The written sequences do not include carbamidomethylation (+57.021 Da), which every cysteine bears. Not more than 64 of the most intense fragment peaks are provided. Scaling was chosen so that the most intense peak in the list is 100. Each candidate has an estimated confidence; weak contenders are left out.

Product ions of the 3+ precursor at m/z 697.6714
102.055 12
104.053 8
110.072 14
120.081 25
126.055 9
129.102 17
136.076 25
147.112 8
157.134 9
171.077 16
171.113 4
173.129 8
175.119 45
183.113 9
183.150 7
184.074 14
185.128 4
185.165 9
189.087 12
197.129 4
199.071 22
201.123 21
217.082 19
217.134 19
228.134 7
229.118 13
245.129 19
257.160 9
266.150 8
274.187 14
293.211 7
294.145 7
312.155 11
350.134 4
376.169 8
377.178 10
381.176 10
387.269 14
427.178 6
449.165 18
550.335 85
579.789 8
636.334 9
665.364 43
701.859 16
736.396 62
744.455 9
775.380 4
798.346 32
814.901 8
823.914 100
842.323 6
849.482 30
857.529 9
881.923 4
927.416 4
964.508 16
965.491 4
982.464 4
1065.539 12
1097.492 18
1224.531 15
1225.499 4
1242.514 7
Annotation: -
Interpretation: unassigned
Neutral mass: 2089.992 Da

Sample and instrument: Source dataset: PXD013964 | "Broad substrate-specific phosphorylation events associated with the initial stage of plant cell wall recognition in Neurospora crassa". The analysed material came from Neurospora crassa. Sample conditions: strain: FGSC 2489; genotype: wild type; medium: Vogel's salts, pre-grown on 2% sucrose; treatment: glucomannodextrins; dose: 2 mM; time: 2 minute. Proteolysis: trypsin. Instrument for these spectra: Q Exactive.